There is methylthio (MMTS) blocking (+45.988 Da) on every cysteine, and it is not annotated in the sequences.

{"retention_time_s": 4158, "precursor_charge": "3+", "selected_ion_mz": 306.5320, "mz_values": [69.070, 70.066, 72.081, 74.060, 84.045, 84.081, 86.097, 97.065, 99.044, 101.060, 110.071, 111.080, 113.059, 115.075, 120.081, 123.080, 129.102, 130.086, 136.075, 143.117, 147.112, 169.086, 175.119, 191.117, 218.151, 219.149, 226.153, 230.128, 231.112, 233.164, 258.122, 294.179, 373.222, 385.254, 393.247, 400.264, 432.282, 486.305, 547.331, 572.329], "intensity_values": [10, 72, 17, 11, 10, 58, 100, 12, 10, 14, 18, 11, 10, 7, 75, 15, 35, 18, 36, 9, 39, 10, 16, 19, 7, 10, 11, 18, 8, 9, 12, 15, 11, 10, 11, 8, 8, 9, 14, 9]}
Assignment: KPFITLAK - confident, 99%
Modifications: none
Elemental formula: C45H76N10O10
Share of listed intensity explained: 58%
Backbone bonds with an ion: 6 of 7
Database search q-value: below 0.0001
Protein: Inhibitory regulator protein IRA1 (IRA1, P18963)
Observed mass: 916.574 Da
Residues the ladder does not order: K1-P2
Identified fragments:
immonium P: 70.066
y1(2+): 74.060
immonium K-NH3: 84.081
immonium L/I: 86.097
immonium F: 120.081
y1-H2O: 129.102
y1-NH3: 130.086
y1: 147.112
y2: 218.151
b2: 226.153
b5(2+): 294.179
b3: 373.222
y4: 432.282
b4: 486.305

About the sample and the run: The sample material stems from Saccharomyces cerevisiae. The sample: material: whole cell lysate, affinity pulldown eluate; medium: YPD; time: mid-exponential phase. Proteins were digested with trypsin. Spectra from Q Exactive.